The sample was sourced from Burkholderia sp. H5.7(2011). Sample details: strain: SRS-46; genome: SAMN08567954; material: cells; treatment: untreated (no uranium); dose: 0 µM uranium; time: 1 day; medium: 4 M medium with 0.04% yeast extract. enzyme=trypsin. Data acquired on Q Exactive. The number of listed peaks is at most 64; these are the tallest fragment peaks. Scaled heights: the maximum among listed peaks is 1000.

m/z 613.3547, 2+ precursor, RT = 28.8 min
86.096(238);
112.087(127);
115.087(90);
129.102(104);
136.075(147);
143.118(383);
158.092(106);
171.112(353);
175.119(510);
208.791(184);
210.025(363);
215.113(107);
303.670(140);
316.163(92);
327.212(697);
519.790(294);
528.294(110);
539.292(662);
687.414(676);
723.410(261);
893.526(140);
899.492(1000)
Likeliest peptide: AVRPDAIVATGR
Est. probability: 0.99
Calculated monoisotopic mass: 1224.6939 Da
Mass error: +0.8 ppm
Matched intensity: 85%
Cleavages seen: 6 of 11
Measured neutral mass: 1224.695 Da
Order not fixed by the main ion series: A1-V2, P4-D5, A6-I7, V8-A9, T10-G11
Annotation:
| m/z | ion |
|---|---|
| 899.492 | y9 |
| 327.212 | b3 |
| 687.414 | y7 |
| 539.292 | b5 |
| 175.119 | y1 |
| 143.118 | a2 |
| 171.112 | b2 |
| 519.790 | y10-NH3²⁺ |
| 723.410 | b7 |
| 86.096 | immonium L/I |
| 893.526 | b9 |
| 112.087 | immonium R-NH3 |
| 528.294 | y10²⁺ |
| 215.113 | y2-NH3 |
| 158.092 | y1-NH3 |
| 316.163 | y3-NH3 |